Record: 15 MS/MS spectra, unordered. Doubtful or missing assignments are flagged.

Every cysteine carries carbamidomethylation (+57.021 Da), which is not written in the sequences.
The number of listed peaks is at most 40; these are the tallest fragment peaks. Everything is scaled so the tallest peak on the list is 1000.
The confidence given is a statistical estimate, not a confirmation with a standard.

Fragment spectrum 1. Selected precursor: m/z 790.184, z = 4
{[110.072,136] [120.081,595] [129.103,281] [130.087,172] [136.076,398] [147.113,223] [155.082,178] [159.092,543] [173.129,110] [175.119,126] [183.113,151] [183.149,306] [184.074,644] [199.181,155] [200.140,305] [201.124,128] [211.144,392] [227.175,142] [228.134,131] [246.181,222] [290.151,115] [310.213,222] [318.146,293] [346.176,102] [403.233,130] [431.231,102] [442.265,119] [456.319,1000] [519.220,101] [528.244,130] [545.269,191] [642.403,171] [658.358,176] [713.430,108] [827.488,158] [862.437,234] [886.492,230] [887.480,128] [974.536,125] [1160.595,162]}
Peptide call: E[+14.0157]GKLPFTVVNGAPGYINLLDAFNAWPLVK, probability 0.35
Fragment assignments: y4 = 456.319, Imm-F = 120.081, Imm-W = 159.092, Imm-Y = 136.076, int. LP = 211.144, int. LP-CO = 183.149, int. IN-CO = 200.140, int. PGY = 318.146, y1-H2O = 129.103, b8 = 886.492, y1 = 147.113, y2 = 246.181, int. PLV = 310.213, int. PGYIN = 545.269, int. PG = 155.082, int. PFTVVN = 658.358, y1-NH3 = 130.087, y5 = 642.403, y10 = 1160.595, y7 = 827.488, int. LL-CO = 199.181, int. TV-H2O = 183.113, int. LL = 227.175, int. IN = 228.134, int. TV = 201.124, y8 = 974.536, b4 = 442.265, int. TV-CO = 173.129, y6 = 713.430, int. PGYI = 431.231, int. PFT = 346.176

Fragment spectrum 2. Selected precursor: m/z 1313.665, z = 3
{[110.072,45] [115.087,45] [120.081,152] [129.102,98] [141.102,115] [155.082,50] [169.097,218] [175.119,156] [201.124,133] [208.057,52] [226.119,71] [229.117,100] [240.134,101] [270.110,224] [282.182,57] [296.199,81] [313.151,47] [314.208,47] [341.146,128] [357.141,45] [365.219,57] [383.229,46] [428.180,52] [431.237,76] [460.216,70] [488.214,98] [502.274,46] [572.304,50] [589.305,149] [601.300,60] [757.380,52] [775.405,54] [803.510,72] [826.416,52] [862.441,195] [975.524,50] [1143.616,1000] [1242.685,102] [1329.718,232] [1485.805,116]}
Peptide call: LSILS[+79.9663]PPLTTSMDGLSASPGDAFLGVSVPAISSVSAGQAR isolated at M+2, probability 0.55 or LSILSPPLTTSMDGLSAS[+79.9663]PGDAFLGVSVPAISSVSAGQAR isolated at M+2, probability 0.20
Fragment assignments, taking the likeliest candidate: y12 = 1143.616, y14 = 1329.718, int. PGD = 270.110, int. PA = 169.097, y9 = 862.441, y1 = 175.119, Imm-F = 120.081, y6 = 589.305, b2 = 201.124, int. PGDA = 341.146, y16 = 1485.805, int. PA-CO = 141.102, y13 = 1242.685, int. PGDAF = 488.214, b3-H2O = 296.199, y4 = 431.237, b8-H3PO4 = 803.510, int. PGDAFL = 601.300, int. PAI = 282.182, y8 = 775.405, y12++ = 572.304, y10 = 975.524, int. PG = 155.082, int. ASPG = 313.151, b3 = 314.208, int. VSVP = 383.229, y5 = 502.274, int. SPGD = 357.141

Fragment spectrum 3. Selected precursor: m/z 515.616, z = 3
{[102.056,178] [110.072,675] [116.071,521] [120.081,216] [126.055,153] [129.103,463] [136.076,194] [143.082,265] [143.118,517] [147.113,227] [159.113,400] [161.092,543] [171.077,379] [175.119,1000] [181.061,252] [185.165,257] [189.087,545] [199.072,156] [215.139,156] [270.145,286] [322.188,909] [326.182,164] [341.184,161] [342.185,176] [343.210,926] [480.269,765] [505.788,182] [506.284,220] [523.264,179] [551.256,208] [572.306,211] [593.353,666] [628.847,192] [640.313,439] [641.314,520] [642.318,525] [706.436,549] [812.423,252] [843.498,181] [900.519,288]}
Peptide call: TSVLDQGHLIHPAR isolated at M+1, probability 0.99
Modifications: none | Bonds covered: 10 of 13 | Organism: Neurospora crassa | Stretches of unproven order: T1-S2, D5-Q6, P12-A13
Fragment assignments: y1 = 175.119, y3 = 343.210, y4 = 480.269, Imm-H = 110.072, y5 = 593.353, y6 = 706.436, b2 = 189.087, a2 = 161.092, b2-H2O = 171.077, y8 = 900.519, b3-H2O = 270.145, y9-NH3++ = 506.284, y10++ = 572.306, y11++ = 628.847, y7 = 843.498, y3-NH3 = 326.182

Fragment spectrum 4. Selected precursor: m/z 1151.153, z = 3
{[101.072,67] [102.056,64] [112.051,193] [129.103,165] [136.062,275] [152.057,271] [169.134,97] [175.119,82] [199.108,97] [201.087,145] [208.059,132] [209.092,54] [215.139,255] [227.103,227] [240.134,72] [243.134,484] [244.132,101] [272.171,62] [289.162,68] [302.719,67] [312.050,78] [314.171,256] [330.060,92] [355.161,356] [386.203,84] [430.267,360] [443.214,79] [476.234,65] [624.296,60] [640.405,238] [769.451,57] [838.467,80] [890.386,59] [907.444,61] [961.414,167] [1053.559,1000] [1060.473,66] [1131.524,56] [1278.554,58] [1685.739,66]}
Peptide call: LEAEPEQPEEEEEKPEQEAAVAS[+79.9663]ESEAEEK isolated at M+1, probability 0.55 or LEAEPEQPEEEEEKPEQEAAVASES[+79.9663]EAEEK isolated at M+1, probability 0.35
Organism: Neurospora crassa
Fragment assignments, taking the likeliest candidate: b2 = 243.134, int. PEQ = 355.161, b3 = 314.171, a2 = 215.139, y9-H3PO4 = 961.414, y1-H2O = 129.103, b4 = 443.214, Imm-Q = 101.072, y10-H3PO4 = 1060.473, y16-H3PO4 = 1685.739, y4 = 476.234, Imm-E = 102.056, y17-H3PO4++ = 907.444, y8-H3PO4 = 890.386, y23-H3PO4++ = 1278.554, y11-H3PO4 = 1131.524

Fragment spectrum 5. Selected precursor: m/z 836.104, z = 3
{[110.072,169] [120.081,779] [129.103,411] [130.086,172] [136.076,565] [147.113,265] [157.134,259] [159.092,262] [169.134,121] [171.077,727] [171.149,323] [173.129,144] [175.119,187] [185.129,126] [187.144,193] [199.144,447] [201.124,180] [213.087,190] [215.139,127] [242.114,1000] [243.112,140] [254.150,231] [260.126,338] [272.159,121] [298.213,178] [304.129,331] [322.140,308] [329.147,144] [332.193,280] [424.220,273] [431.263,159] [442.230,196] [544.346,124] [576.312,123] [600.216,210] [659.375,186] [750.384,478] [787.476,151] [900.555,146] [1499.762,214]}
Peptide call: STAISLYGTLPDEE[+14.0157]DIKDIVGQK, probability 0.15 or STAISLYGTLPDE[+14.0157]EDIKDIVGQK, probability 0.15 or STAISLYGTLPDEED[+14.0157]IKDIVGQK, probability 0.05 or STAISLYGTLPD[+14.0157]EEDIKDIVGQK, probability 0.05
Fragment assignments, taking the likeliest candidate: b3-H2O = 242.114, b2-H2O = 171.077, Imm-Y = 136.076, y13++ = 750.384, y1-H2O = 129.103, b3 = 260.126, int. YGT-H2O = 304.129, int. YGT = 322.140, y3 = 332.193, y1 = 147.113, int. AI-CO = 157.134, int. AIS-H2O = 254.150, y13 = 1499.762, int. PDEE[+14.0157]D = 600.216, b5-H2O = 442.230, int. TL-CO = 187.144, int. PD = 213.087, y6 = 659.375, int. IS = 201.124, y1-NH3 = 130.086, y4 = 431.263, y7 = 787.476, y8 = 900.555, int. IS-CO = 173.129, int. TL = 215.139, int. AI = 185.129, y5 = 544.346, int. AIS = 272.159

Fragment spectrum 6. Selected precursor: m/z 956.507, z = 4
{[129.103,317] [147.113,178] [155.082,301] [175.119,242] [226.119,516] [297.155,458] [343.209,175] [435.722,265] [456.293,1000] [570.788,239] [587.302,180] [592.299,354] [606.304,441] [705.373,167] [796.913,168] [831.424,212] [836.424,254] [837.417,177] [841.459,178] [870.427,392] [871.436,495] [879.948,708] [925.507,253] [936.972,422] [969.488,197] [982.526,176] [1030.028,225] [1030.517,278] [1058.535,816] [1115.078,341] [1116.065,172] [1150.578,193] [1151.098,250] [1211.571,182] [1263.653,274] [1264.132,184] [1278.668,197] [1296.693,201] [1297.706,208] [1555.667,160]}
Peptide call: KTIRPDVDGIGGSPGAALGSVNPPQGLYFDRNDLPAR isolated at M+2, probability 0.90
Modifications: none | Bonds covered: 15 of 36 | Organism: Neurospora crassa | Stretches of unproven order: K1-D8, I10-G12, P14-A16, S20-V21, P24-D30, R31-D33, P35-A36
Fragment assignments: y4 = 456.293, y19++ = 1058.535, y15++ = 879.948, int. PQ = 226.119, y25+++ = 871.436, int. PGAA = 297.155, y16++ = 936.972, y20++ = 1115.078, int. PG = 155.082, b8 = 925.507, y1 = 175.119, y18++ = 1030.028, y14++ = 831.424, b13 M+1 = 1297.706, b13 = 1296.693, b13-H2O = 1278.668, y21++ = 1150.578, y7 = 841.459, b9 = 982.526, y3 = 343.209, b17++ = 796.913

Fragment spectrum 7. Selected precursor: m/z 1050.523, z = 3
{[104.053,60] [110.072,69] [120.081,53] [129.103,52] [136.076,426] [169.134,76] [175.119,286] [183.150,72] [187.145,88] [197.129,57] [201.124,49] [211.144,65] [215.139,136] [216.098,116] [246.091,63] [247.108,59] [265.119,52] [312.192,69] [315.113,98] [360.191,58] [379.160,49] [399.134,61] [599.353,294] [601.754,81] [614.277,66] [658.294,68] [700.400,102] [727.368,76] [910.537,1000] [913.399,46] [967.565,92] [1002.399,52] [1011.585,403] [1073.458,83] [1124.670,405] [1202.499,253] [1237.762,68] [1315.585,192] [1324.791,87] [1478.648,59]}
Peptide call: TLMMHLCDAELYTNMSILTPLTPVIDR isolated at M+1, probability 0.80 or TLMMHLCDAELYTN[+0.9840]MSILTPLTPVIDR, probability 0.15
Organism: Neurospora crassa
Fragment assignments, taking the likeliest candidate: y8 = 910.537, Imm-Y = 136.076, y10 = 1124.670, y9 = 1011.585, y5 = 599.353, y1 = 175.119, b10 = 1202.499, b11 = 1315.585, b2 = 215.139, int. TN = 216.098, y6 = 700.400, a2 = 187.145, y12 = 1324.791, b9 = 1073.458, b10++ = 601.754, b6 = 727.368, int. PL-CO = 183.150, Imm-H = 110.072, int. LTP = 312.192, b11++ = 658.294, y11 = 1237.762, b5 = 614.277, int. PL = 211.144, int. NM = 246.091, Imm-M = 104.053, b12 = 1478.648, int. YT-H2O = 247.108, b2-H2O = 197.129, int. YT = 265.119, int. SI = 201.124, int. YTN = 379.160

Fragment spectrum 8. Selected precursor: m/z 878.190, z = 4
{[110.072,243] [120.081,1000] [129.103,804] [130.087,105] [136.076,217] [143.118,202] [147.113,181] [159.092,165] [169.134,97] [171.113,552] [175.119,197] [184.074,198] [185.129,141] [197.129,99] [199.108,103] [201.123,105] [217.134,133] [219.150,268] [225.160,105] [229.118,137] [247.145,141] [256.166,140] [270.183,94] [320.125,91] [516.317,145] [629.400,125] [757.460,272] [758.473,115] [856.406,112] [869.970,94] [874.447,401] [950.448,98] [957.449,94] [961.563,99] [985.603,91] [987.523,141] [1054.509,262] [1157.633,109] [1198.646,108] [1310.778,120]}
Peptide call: KITDNCHSLQGFLVFHSFGGGTGSGFGALVLER isolated at M+1, probability 0.45 or KITDN[+0.9840]CHSLQGFLVFHSFGGGTGSGFGALVLER, probability 0.10
Fragment assignments, taking the likeliest candidate: Imm-F = 120.081, y7 = 757.460, Imm-H = 110.072, y1 = 175.119, y4 = 516.317, y5 = 629.400, b2-NH3 = 225.160

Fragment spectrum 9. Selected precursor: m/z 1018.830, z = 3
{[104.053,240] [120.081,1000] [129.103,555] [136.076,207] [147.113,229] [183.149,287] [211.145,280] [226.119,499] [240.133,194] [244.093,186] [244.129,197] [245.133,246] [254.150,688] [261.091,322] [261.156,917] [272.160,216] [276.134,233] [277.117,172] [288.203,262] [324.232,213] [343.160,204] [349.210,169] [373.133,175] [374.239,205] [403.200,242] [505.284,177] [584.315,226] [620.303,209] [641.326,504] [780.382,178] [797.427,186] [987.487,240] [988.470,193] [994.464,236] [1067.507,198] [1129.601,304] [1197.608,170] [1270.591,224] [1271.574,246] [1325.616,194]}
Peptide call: LSALMEDQVPIIMENVFECTLDMINK isolated at M+1, probability 0.85
Modifications: only the fixed ones | Bonds covered: 10 of 25 | Organism: Neurospora crassa | Stretches of unproven order: L1-A3, L4-V9, P10-I11, I12-V16, F17-E18, C19-L21
Fragment assignments: Imm-F = 120.081, y2 = 261.156, b3-H2O = 254.150, y1-H2O = 129.103, int. ME = 261.091, int. PI-CO = 183.149, int. PI = 211.145, int. LM = 245.133, int. SALM = 403.200, b9 = 987.487, Imm-M = 104.053, y8 = 994.464, y1 = 147.113, int. PIIME = 584.315, y10 = 1270.591, b3 = 272.160, y5 = 620.303, y3 = 374.239, int. DQV = 343.160, b10-NH3 = 1067.507, y2-NH3 = 244.129, int. DQ = 244.093, y4 = 505.284, int. EDQ = 373.133, int. FE = 277.117, b11 = 1197.608

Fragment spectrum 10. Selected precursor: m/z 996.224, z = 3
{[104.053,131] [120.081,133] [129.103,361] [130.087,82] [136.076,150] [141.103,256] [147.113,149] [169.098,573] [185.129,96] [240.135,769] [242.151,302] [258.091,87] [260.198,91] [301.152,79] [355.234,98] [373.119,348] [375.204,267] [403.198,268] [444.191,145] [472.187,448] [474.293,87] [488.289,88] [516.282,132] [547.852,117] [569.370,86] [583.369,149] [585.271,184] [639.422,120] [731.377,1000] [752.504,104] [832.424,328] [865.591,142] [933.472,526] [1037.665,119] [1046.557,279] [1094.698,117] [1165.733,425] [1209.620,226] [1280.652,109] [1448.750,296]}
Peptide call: KLGVLQLLTAGAIAGMPAAYLTTPCDVIK isolated at M+1, probability 0.99
Modifications: only the fixed ones | Bonds covered: 16 of 28 | Organism: Neurospora crassa | Stretches of unproven order: K1-Q6, T9-A10, I13-M16, P17-A18, P24-C25, D26-V27
Fragment assignments: y6 = 731.377, int. PAA = 240.135, int. PA = 169.098, y8 = 933.472, int. PCDV = 472.187, b12 = 1165.733, y1-H2O = 129.103, int. PCD = 373.119, y7 = 832.424, int. LQ = 242.151, y13 = 1448.750, y9 = 1046.557, int. PAAY = 403.198, b3-H2O++ = 141.103, y10 = 1209.620, int. PCDVI = 585.271, Imm-Y = 136.076, y1 = 147.113, b12++ = 583.369, b8 = 865.591, int. PAAYL = 516.282, Imm-M = 104.053, b6 = 639.422, b10 = 1037.665, b11++ = 547.852, b11 = 1094.698, y11 = 1280.652, b7 = 752.504, int. LQL = 355.234, int. AI = 185.129, y2 = 260.198, y4 = 474.293, int. PC = 258.091, y1-NH3 = 130.087, int. TAGA = 301.152

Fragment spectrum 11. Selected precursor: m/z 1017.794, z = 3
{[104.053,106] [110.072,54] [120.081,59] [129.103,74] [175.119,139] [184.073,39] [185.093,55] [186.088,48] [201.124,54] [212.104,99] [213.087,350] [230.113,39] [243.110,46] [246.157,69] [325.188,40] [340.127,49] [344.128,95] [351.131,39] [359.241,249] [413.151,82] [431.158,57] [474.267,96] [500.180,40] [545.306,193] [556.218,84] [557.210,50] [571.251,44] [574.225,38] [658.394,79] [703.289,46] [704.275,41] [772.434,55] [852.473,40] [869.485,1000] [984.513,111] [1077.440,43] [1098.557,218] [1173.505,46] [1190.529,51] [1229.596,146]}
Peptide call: EMANQFQGGGGLPDMSSLMNDPNIADLAR isolated at M+2, probability 0.98
Modifications: none | Bonds covered: 14 of 28 | Organism: Neurospora crassa | Stretches of unproven order: E1-Q5, F6-G11, P13-L18
Fragment assignments: y8 = 869.485, int. PD = 213.087, y3 = 359.241, y10 = 1098.557, y5 = 545.306, y11 = 1229.596, y1 = 175.119, y9 = 984.513, Imm-M = 104.053, int. PN = 212.104, y4 = 474.267, int. PDM = 344.128, b5-H2O = 556.218, y6 = 658.394, y2 = 246.157, Imm-F = 120.081, int. PDMS = 431.158, int. PD-CO = 185.093, y7 = 772.434, int. SL = 201.124, b12 = 1190.529, int. AN = 186.088, b6-H2O = 703.289, int. NQ = 243.110, b12-NH3 = 1173.505, b11 = 1077.440, b6-NH3 = 704.275, int. PNI = 325.188, b5 = 574.225

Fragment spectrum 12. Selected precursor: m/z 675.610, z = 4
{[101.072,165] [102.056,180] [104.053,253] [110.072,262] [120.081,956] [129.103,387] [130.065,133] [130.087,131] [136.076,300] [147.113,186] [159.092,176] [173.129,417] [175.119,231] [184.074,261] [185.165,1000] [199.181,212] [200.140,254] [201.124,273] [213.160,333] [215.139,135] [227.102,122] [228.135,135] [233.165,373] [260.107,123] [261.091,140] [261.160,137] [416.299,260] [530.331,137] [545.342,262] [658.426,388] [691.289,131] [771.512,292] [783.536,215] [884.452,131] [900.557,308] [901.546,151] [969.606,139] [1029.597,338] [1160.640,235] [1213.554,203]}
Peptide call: VLTVQGHPEFTTDIMEELLELRK isolated at M+1, probability 0.90
Modifications: none | Bonds covered: 9 of 22 | Organism: Neurospora crassa | Stretches of unproven order: V1-L2, T3-I14, L21-R22
Fragment assignments: a2 = 185.165, Imm-F = 120.081, int. TV-CO = 173.129, y5 = 658.426, y1-H2O = 129.103, y8 = 1029.597, b2 = 213.160, y7 = 900.557, y6 = 771.512, int. TV = 201.124, Imm-H = 110.072, y4 = 545.342, y3 = 416.299, y3-NH3++ = 200.140, Imm-M = 104.053, y9 = 1160.640, y1 = 147.113, Imm-E = 102.056, Imm-Q = 101.072, int. ME = 261.091, int. LT = 215.139, int. VQ = 228.135, y1-NH3 = 130.087, int. PE = 227.102

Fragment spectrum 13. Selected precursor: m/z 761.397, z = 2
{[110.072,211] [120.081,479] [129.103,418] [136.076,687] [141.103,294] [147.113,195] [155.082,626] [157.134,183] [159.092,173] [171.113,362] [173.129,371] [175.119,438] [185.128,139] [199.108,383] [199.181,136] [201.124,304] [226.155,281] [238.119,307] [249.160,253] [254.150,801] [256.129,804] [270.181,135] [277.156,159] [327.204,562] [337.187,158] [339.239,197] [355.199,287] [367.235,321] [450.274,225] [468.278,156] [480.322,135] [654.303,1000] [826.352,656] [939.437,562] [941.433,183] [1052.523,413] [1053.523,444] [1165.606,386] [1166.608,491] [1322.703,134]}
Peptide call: TPGVLLLGDAYNMR isolated at M+2, probability 0.99
Modifications: none | Bonds covered: 8 of 13 | Organism: Neurospora crassa | Stretches of unproven order: T1-P2, G8-D9, A10-M13
Fragment assignments: y5 = 654.303, b3 = 256.129, int. PGV = 254.150, Imm-Y = 136.076, y7 = 826.352, int. PG = 155.082, y8 = 939.437, a4 = 327.204, y10 M+1 = 1166.608, y9 M+1 = 1053.523, y1 = 175.119, y9 = 1052.523, y10 = 1165.606, b2 = 199.108, a2 = 171.113, int. PGVL = 367.235, b3-H2O = 238.119, b4 = 355.199, b5-H2O = 450.274, b4-H2O = 337.187, b5 = 468.278, int. PGVLL = 480.322, int. GVL = 270.181

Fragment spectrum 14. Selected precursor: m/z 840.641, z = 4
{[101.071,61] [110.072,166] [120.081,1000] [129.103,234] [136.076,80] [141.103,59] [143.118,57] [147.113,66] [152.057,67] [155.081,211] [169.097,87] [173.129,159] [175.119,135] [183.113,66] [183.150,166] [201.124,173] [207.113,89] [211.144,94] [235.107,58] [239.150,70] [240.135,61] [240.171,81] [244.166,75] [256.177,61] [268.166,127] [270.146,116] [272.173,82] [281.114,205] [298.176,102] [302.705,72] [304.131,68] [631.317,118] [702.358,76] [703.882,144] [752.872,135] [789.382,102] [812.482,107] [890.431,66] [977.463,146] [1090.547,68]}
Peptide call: LSSFSSLSTS[+79.9663]PFEHVNHSMLLSTSASNSAPR isolated at M+1, probability 0.35 or LSSFSSLSTSPFEHVNHS[+79.9663]MLLSTSASNSAPR isolated at M+1, probability 0.10 or LSSFSS[+79.9663]LSTSPFEHVNHSMLLSTSASNSAPR isolated at M+1, probability 0.10 or LSSFSSLS[+79.9663]TSPFEHVNHSMLLSTSASNSAPR isolated at M+1, probability 0.10
Fragment assignments, taking the likeliest candidate: Imm-F = 120.081, b2 = 201.124, Imm-H = 110.072, a2 = 173.129, y10 = 977.463, y1 = 175.119, y6 = 631.317, b3-H2O = 270.146, y8 = 789.382, y4-NH3++ = 207.113, int. AP = 169.097, y2 = 272.173, y7 = 702.358, y11 = 1090.547, b2-H2O = 183.113, y9 = 890.431, int. AP-CO = 141.103, int. SF = 235.107

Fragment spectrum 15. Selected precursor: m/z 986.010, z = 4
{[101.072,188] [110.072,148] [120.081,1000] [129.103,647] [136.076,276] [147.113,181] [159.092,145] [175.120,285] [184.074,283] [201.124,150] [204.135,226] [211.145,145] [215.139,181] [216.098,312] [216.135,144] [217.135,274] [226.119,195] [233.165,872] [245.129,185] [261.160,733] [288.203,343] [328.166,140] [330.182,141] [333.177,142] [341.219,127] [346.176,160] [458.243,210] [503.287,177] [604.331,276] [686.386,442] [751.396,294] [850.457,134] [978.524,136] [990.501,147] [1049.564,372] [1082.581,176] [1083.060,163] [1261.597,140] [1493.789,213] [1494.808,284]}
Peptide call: SKIPTGIVAPFGGVIENNADETLEILMTDLDPENAKK isolated at M+1, probability 0.25 or SKIPTGIVAPFGGVIEN[+0.9840]NADETLEILMTDLDPENAKK, probability 0.10 or SKIPTGIVAPFGGVIENN[+0.9840]ADETLEILMTDLDPENAKK, probability 0.10
Fragment assignments, taking the likeliest candidate: Imm-F = 120.081, y1-H2O = 129.103, y6 = 686.386, y1 = 147.113, b2 = 216.135, y11 = 1261.597

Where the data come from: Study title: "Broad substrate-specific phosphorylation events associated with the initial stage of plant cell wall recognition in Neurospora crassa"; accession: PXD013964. The sample under study is from Neurospora crassa. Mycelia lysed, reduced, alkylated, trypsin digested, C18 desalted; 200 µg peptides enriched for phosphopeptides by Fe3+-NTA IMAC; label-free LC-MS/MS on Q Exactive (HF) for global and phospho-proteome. Digestion enzyme: trypsin.